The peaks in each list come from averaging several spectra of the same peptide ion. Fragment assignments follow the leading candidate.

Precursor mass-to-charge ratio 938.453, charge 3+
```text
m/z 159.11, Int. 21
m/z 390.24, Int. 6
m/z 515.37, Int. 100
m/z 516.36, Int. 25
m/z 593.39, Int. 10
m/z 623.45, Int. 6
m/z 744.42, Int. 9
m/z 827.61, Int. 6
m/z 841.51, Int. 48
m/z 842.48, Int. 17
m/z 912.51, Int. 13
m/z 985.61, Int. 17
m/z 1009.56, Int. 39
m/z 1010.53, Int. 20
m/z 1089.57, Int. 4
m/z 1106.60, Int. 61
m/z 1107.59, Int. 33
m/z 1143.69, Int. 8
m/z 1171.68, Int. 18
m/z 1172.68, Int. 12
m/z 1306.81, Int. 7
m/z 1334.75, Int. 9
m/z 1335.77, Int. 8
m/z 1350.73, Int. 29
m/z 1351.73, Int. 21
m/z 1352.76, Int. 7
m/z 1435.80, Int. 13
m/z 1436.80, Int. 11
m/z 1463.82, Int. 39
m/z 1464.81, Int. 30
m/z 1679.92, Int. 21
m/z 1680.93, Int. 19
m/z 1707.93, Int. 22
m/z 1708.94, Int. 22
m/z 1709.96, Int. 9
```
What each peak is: y4 = 515.37; y7 = 744.42; y8 = 841.51; y9 = 912.51; y10 = 1009.56; y11 = 1106.60; b6 = 623.45; b8 = 827.61; b10 = 985.61; b11 = 1171.68; b12 = 1334.75; b13 = 1463.82; b15 = 1707.93; y11-NH3 = 1089.57; a11 = 1143.69; a12 = 1306.81; a13 = 1435.80; a15 = 1679.92; y13 or y25^2 = 1350.73; immonium W = 159.11; y4 iso1 = 516.36; y8 iso1 = 842.48; y10 iso1 = 1010.53; y11 iso1 = 1107.59; b11 iso1 = 1172.68; b12 iso1 = 1335.77; b13 iso1 = 1464.81; b15 iso1 = 1708.94
Candidate: LRGPAQGFSAWYEPFPPAPGGDPNER
Assignment confidence: 0.90
PTMs: none | Bond coverage: 12 of 25

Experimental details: Organism: Zea mays. The method of fragmentation was HCD. Low-resolution MS/MS; allow 0.5 m/z on fragment masses.